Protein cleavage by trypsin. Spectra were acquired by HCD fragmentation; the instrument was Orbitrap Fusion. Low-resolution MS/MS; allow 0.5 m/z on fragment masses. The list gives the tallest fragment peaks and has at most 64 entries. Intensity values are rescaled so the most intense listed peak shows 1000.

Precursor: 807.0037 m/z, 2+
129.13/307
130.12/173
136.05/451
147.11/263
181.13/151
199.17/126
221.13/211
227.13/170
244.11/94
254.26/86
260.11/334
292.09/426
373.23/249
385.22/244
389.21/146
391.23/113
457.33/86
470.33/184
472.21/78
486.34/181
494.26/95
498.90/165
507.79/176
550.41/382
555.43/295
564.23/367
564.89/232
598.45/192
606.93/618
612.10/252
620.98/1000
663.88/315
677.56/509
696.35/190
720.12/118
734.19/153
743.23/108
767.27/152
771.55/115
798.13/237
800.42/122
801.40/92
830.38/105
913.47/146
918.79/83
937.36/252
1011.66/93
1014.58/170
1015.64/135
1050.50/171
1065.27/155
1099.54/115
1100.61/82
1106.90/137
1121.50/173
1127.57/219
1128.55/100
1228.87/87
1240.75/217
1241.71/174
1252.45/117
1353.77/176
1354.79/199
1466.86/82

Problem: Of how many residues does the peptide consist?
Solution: Residues: 14.

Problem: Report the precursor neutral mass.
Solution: (m/z − 1.00728) × 2 = 1611.993 Da.

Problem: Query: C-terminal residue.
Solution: K = lysine.

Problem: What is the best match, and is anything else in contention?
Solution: RIDSAKETLILLLK [confident]

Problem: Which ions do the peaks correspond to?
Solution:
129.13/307 [a1]
130.12/173 [none]
136.05/451 [none]
147.11/263 [y1]
181.13/151 [none]
199.17/126 [none]
221.13/211 [none]
227.13/170 [none]
244.11/94 [none]
254.26/86 [none]
260.11/334 [y2]
292.09/426 [none]
373.23/249 [y3]
385.22/244 [b3]
389.21/146 [none]
391.23/113 [none]
457.33/86 [none]
470.33/184 [none]
472.21/78 [b4]
486.34/181 [y4]
494.26/95 [none]
498.90/165 [none]
507.79/176 [b9++]
550.41/382 [none]
555.43/295 [none]
564.23/367 [b10++]
564.89/232 [none]
598.45/192 [none]
606.93/618 [none]
612.10/252 [none]
620.98/1000 [b11++]
663.88/315 [none]
677.56/509 [b12++]
696.35/190 [none]
720.12/118 [none]
734.19/153 [none]
743.23/108 [none]
767.27/152 [none]
771.55/115 [none]
798.13/237 [prec-H2O++]
800.42/122 [b7]
801.40/92 [none]
830.38/105 [none]
913.47/146 [none]
918.79/83 [none]
937.36/252 [none]
1011.66/93 [none]
1014.58/170 [b9]
1015.64/135 [b9 13C]
1050.50/171 [none]
1065.27/155 [none]
1099.54/115 [none]
1100.61/82 [none]
1106.90/137 [none]
1121.50/173 [none]
1127.57/219 [b10]
1128.55/100 [b10 13C]
1228.87/87 [y11]
1240.75/217 [b11]
1241.71/174 [b11 13C]
1252.45/117 [none]
1353.77/176 [b12]
1354.79/199 [none]
1466.86/82 [b13]

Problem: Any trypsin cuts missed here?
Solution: Yes; the enzyme missed 2, after R1 and K6.